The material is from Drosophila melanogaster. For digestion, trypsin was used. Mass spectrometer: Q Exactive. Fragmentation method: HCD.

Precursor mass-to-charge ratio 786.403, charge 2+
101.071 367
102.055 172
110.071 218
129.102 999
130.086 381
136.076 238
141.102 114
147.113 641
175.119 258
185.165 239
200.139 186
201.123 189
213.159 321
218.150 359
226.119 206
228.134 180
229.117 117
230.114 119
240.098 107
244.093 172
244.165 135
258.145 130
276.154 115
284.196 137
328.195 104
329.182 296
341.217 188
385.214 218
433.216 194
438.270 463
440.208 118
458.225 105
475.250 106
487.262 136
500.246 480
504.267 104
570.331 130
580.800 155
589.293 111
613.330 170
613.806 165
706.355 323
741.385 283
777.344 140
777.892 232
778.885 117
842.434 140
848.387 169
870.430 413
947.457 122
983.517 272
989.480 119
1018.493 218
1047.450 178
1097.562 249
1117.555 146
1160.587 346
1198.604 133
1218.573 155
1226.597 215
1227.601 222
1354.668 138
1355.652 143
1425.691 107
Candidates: {"RLDDLQELNEQAK": "99%"}
Modified residues: none | Elemental formula: C65H110N20O25 | Calculated mass: 1570.7951 Da | Share of listed intensity explained: 54% | Bond coverage: 10 of 12 | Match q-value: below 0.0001 | Protein match: Nuclear pore complex protein Nup214 (Nup214, Q9W1X4) | Residues: 649-661
Identified fragments:
129.102 → y1-H2O
147.113 → y1
500.246 → b4
870.430 → b7
130.086 → y1-NH3
101.071 → imm(Q)
218.150 → y2
329.182 → y3-NH3
741.385 → b6
983.517 → b8
1097.562 → b9
777.892 → parent-NH3++
1227.601 → b10 M+1
385.214 → b3
1226.597 → b10
201.123 → y2-NH3
200.139 → y2-H2O
102.055 → imm(E)
613.330 → b5
613.806 → b10++
842.434 → a7
1354.668 → b11
1198.604 → a10
589.293 → y5
1425.691 → b12
475.250 → y4
458.225 → y4-NH3
328.195 → y3-H2O